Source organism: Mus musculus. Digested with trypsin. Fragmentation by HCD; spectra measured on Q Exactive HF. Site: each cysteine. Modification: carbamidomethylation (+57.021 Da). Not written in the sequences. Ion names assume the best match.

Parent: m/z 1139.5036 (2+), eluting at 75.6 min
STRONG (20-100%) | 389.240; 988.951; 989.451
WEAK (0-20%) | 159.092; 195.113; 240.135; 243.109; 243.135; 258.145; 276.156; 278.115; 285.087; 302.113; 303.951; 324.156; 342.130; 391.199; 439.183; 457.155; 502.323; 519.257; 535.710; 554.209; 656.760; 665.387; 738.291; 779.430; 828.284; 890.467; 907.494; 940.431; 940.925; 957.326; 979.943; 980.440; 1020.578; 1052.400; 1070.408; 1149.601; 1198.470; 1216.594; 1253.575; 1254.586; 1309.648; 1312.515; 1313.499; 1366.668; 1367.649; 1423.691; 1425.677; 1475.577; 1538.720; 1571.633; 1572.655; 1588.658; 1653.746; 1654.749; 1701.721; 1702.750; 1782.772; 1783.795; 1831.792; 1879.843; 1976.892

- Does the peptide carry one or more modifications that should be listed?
  No, none.

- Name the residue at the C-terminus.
  Lysine, symbol K.

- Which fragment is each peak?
  imm W: 159.092
internal PP: 195.113
internal QN: 243.109
internal EI: 243.135
y2-H2O: 258.145
y2: 276.156
internal NY: 278.115
b2: 302.113
internal PPE: 324.156
internal PED: 342.130
y3: 389.240
internal NYI: 391.199
internal DPPE: 439.183
internal PEDD: 457.155
y4: 502.323
internal IQNY: 519.257
internal PPEDD: 554.209
y5: 665.387
y6: 779.430
y7-NH3: 890.467
y7: 907.494
y16(2+): 940.431
y16(2+) 13C: 940.925
y17-H2O(2+): 979.943
y17-NH3(2+): 980.440
y17(2+): 988.951
y17(2+) 13C: 989.451
y8: 1020.578
y10: 1309.648
y11: 1366.668
y12: 1423.691
y13: 1538.720
y14: 1653.746
y14 13C: 1654.749
y16: 1879.843
y17: 1976.892

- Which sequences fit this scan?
  WDPPEDDGGCEIQNYILEK
Posterior probability: 0.99

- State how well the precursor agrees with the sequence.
  The m/z calculates to 1139.5021, so the error is +1.3 ppm.